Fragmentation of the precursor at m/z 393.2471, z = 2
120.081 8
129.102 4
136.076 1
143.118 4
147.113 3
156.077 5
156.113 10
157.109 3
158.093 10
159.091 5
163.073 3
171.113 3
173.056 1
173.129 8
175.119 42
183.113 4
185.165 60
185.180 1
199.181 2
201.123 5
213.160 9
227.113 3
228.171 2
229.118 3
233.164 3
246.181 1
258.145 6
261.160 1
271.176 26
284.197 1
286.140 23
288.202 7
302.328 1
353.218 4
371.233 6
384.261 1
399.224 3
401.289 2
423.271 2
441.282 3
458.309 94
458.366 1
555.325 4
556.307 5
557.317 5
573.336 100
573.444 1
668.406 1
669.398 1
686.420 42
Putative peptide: VLDGILR
P(correct): 0.99
PTMs: none | Theoretical neutral mass: 784.4807 Da | Error: -1.3 ppm | Explained intensity: 84% | Bonds covered: 6 of 6 | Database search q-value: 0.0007 | Protein match: Mucin-2 (Fcgbpl1, E9PVG8) | Position in protein: 819-825 | Stretches of unproven order: none
Annotated peaks:
y1	175.119
y2	288.202
y3	401.289
y4	458.309
y5	573.336
y6	686.420
b2	213.160
y1-H2O	157.109
y1-NH3	158.093
y2-NH3	271.176
y3-NH3	384.261
y4-NH3	441.282
y5-H2O	555.325
y5-NH3	556.307
y6-H2O	668.406
y6-NH3	669.398
a2	185.165
internal-GI-CO	143.118
internal-GI	171.113
internal-DG	173.056
internal-LD-CO	201.123
internal-LD	229.118
internal-GIL	284.197
internal-LDG	286.140
internal-LDGI	399.224

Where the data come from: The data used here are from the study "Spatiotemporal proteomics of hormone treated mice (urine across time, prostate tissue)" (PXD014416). The sample was taken from Mus musculus. Experimental condition: material: prostate; treatment: untreated; time: 8 weeks. Proteins were cut into peptides with trypsin. Instrument used: Q Exactive. Fragmentation used: HCD.